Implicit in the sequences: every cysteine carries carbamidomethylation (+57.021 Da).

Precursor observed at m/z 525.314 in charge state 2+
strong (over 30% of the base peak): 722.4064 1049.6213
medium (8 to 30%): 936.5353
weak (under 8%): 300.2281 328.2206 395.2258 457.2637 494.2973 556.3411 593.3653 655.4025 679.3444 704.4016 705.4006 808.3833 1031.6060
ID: LK[+86.0368]EVVFTK, 90%
Modified residues: hydroxyisobutyrylation on K2
Calculated mass: 1048.6168 Da
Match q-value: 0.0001
Taxon: Mus musculus
Measured neutral mass: 1048.613 Da
Residues the ladder does not order: F6-K8
Fragment assignments: precursor (1049.6213) | y6 (722.4064) | y7 (936.5353) | y5 (593.3653) | b2 (328.2206) | b3 (457.2637) | b5 (655.4025) | b4 (556.3411) | y3 (395.2258) | y4 (494.2973) | a2 (300.2281) | y6-H2O (704.4016)

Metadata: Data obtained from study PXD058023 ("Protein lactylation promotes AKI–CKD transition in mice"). The sample was obtained from Mus musculus. Recorded for this sample: material: kidney. Enzyme: trypsin. Mass spectrometer: timsTOF Pro. Fragment m/z values are singly charged equivalents where a charge could be assigned, and as recorded otherwise.